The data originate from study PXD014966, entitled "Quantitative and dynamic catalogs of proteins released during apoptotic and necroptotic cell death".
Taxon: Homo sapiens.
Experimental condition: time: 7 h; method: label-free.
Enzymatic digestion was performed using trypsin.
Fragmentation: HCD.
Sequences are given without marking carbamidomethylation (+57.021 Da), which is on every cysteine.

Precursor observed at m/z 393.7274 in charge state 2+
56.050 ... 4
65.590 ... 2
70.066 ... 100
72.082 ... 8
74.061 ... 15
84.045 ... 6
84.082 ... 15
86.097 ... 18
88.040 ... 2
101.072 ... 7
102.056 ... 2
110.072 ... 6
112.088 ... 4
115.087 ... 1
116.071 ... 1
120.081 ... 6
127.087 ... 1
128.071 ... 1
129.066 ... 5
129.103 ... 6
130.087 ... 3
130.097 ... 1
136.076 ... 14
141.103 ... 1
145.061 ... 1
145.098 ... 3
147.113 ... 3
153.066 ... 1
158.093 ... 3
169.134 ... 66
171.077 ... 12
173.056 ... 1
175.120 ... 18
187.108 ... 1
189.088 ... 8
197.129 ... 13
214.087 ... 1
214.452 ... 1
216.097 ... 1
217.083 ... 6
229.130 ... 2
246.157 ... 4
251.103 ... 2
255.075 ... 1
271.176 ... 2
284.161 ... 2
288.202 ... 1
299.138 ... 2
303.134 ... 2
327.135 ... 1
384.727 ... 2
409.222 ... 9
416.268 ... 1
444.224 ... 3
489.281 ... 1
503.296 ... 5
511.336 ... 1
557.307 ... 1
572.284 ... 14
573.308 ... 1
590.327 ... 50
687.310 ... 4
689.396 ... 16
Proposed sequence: PVSSQLR, 99%
Monoisotopic mass: 785.4396 Da | Error: +0.9 ppm | Intensity explained: 65% | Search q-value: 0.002 | Protein: Cytoplasmic dynein 1 heavy chain 1 (DYNC1H1, Q14204) | Location: 130-136 | Observed mass: 785.440 Da
Fragment matches: 175.120 [y1], 288.202 [y2], 503.296 [y4], 590.327 [y5], 689.396 [y6], 197.129 [b2], 284.161 [b3], 158.093 [y1-17], 271.176 [y2-17], 169.134 [a2], 384.727 [prec-18^2], 187.108 [int. VS], 216.097 [int. SQ], 70.066 [immonium P], 72.082 [immonium V], 84.045 [immonium Q-17], 86.097 [immonium L/I], 101.072 [immonium Q], 112.088 [immonium R-17]